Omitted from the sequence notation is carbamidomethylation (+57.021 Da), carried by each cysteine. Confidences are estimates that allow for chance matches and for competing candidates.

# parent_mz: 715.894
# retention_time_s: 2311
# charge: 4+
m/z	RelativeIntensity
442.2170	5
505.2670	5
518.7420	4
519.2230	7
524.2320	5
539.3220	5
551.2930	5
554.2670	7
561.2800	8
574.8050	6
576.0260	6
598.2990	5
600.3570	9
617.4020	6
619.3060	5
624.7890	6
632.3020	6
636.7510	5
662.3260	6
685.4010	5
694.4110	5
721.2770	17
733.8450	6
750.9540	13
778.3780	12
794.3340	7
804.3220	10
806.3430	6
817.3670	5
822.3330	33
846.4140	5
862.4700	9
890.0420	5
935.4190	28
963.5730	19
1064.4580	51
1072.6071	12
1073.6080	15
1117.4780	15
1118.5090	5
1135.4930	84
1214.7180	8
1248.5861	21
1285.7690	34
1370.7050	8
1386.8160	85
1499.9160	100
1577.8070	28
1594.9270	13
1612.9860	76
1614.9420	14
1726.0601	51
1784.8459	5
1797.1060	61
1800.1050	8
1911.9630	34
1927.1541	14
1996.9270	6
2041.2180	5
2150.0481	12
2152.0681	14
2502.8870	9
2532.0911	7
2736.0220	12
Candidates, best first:
- KTCESDTLEALLLTASERPKPLLFK, probability 0.99
PTMs: only the fixed ones
Molecular formula: C127H214N32O40S
Intensity explained: 67%
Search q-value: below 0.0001
Source protein: UDP-glucose:glycoprotein glucosyltransferase 1 (UGGT1, Q9NYU2)
Taxon: Homo sapiens
Labelled peaks: y5 at 617.4020, y10 at 1214.7180, y11 at 1285.7690, y12 at 1386.8160, y13 at 1499.9160, y14 at 1612.9860, y15 at 1726.0601, y15(3+) at 576.0260, y16 at 1797.1060, y17(2+) at 963.5730, b4 at 519.2230, b6 at 721.2770, b7 at 822.3330, b8 at 935.4190, b9 at 1064.4580, b10 at 1135.4930, b11 at 1248.5861, b11(2+) at 624.7890, y12-NH3(2+) at 685.4010, y16-H2O(2+) at 890.0420, b7-H2O at 804.3220, b10-H2O at 1117.4780, a7 at 794.3340

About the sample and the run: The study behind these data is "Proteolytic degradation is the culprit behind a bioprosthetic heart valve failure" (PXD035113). Sample organism: Homo sapiens. The digest was prepared with trypsin. Spectrometer: maXis.